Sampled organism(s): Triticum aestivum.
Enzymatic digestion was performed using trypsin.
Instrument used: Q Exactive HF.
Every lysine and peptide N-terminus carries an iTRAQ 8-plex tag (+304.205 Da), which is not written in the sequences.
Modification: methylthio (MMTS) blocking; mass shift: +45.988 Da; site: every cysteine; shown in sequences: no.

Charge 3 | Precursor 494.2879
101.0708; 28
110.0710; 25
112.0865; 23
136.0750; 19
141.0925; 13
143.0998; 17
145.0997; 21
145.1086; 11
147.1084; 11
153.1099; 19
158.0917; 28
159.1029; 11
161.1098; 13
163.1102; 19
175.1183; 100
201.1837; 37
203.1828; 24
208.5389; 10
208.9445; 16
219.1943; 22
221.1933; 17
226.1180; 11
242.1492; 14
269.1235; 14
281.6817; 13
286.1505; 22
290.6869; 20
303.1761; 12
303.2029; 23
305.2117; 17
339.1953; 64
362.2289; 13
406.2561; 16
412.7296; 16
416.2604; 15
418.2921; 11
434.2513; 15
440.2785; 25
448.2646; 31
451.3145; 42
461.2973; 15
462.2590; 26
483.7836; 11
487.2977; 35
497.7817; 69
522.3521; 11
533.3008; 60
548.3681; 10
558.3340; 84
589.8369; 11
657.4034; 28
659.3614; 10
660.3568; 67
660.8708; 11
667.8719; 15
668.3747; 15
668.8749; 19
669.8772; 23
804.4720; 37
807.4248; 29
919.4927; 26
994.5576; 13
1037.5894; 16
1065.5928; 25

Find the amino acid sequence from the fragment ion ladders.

The precursor sits at m/z 494.2879 with charge 3+, so the neutral mass is 1479.842 Da.

The y-ion series, read from the C-terminus, with a start of 19.018 (water plus a proton):
y1 175.1183: +156.1005 = R
y2 303.1761: +128.0578 = Q
y3 416.2604: +113.0843 = L/I
y4 487.2977: +71.0373 = A
y5 558.3340: +71.0363 = A
y6 657.4034: +99.0694 = V
y7 804.4720: +147.0686 = F
y8 919.4927: +115.0207 = D
Remainder from the last y ion to MH+: 561.36 = tentatively R + T, after taking off the terminal +304.21, order unknown

b series | from N-terminus | start H+ (1.007):
b1 406.2561: +405.2488 = T with the terminal +304.21
b(n) 994.5576: +588.3015 = a gap, not read here
b(n) 1065.5928: +71.0352 = A
Gap from the last b ion to MH+ - H2O: 397.25 = a gap, not read here

Between the cleavages of b 406.2561 and y 919.4927, by the precursor mass: 156.11 = R

With a calculated mass of 1479.846 Da, TRDFVAALQR is the matched peptide. The ladders do not distinguish L from I.

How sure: 99%
Annotation: 175.12 [y1]; 558.33 [y5]; 497.78 [b6(2+)]; 660.36 [b3-NH3]; 339.20 [b3(2+)]; 533.30 [b7(2+)]; 804.47 [y7]; 487.30 [y4]; 807.42 [b4-NH3]; 101.07 [immonium Q]; 657.40 [y6]; 158.09 [y1-NH3]; 919.49 [y8]; 462.26 [b5(2+)]; 1065.59 [b7]; 112.09 [immonium R-NH3]; 286.15 [y2-NH3]; 305.21 [cleaved tag]; 406.26 [b1]; 412.73 [b4(2+)]; 416.26 [y3]; 242.15 [internal LQ]; 281.68 [b2(2+)]; 994.56 [b6]; 303.18 [y2]; 589.84 [b8(2+)]